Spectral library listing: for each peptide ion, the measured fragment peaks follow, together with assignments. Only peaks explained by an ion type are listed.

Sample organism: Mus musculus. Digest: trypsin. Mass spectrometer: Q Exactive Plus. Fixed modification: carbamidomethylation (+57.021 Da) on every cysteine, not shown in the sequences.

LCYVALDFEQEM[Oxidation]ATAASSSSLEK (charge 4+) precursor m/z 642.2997
mass=737.367;height=999 <y7>,
mass=808.404;height=810 <y8>,
mass=879.440;height=627 <y9>,
mass=274.122;height=585 <b2>,
mass=650.335;height=564 <y6>,
mass=607.291;height=525 <b5>,
mass=437.184;height=462 <b3>,
mass=235.143;height=412 <int YV-CO>,
mass=536.251;height=377 <b4>,
mass=235.107;height=304 <int DF-CO>,
mass=494.207;height=280 <int CYVA>,
mass=476.272;height=264 <y4>,
mass=835.411;height=262 <b7>,
mass=263.139;height=240 <int YV>,
mass=980.492;height=238 <y10>,
mass=201.123;height=227 <int SL>,
mass=300.155;height=224 <int ALD>,
mass=185.128;height=223 <int AL>,
mass=1051.522;height=219 <y11>,
mass=423.169;height=215 <int CYV>,
mass=720.380;height=213 <b6>,
mass=240.098;height=208 <int EQ-H2O>,
mass=276.156;height=194 <y2>,
mass=277.118;height=185 <int FE>,
mass=579.292;height=182 <a5>,
mass=632.318;height=179 <y6-H2O>,
mass=258.145;height=178 <y2-H2O>,
mass=229.118;height=174 <int LD>,
mass=263.102;height=159 <int DF>,
mass=258.108;height=157 <int EQ>,
mass=277.086;height=144 <int EM[Oxidation]>,
mass=790.392;height=134 <y8-H2O>
Confidence: 99%

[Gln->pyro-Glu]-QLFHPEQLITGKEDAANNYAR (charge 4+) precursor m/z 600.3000
mass=863.404;height=999 <b7>,
mass=976.488;height=800 <b8>,
mass=509.250;height=521 <b4>,
mass=637.304;height=519 <y5>,
mass=175.119;height=495 <y1>,
mass=523.262;height=430 <y4>,
mass=735.345;height=407 <b6>,
mass=1023.449;height=390 <y9>,
mass=409.219;height=380 <y3>,
mass=246.156;height=379 <y2>,
mass=481.255;height=289 <a4>,
mass=655.308;height=282 <y12++>,
mass=894.409;height=274 <y8>,
mass=199.180;height=267 <int LI-CO>,
mass=779.380;height=250 <y7>,
mass=186.124;height=244 <int GK>,
mass=1089.573;height=232 <b9>,
mass=355.163;height=216 <b3-NH3>,
mass=708.345;height=210 <y6>,
mass=620.280;height=183 <y5-NH3>,
mass=197.128;height=174 <a2>,
mass=416.213;height=136 <int TGKE>,
mass=646.798;height=131 <y12-NH3++>,
mass=215.139;height=123 <int IT>,
mass=227.175;height=115 <int LI>,
mass=948.492;height=112 <a8>,
mass=835.410;height=111 <a7>,
mass=187.144;height=104 <int IT-CO>,
mass=762.354;height=97 <y7-NH3>,
mass=506.236;height=94 <y4-NH3>,
mass=711.856;height=91 <y13++>,
mass=285.133;height=58 <int FH>,
mass=227.102;height=55 <int PE>
Confidence: 99%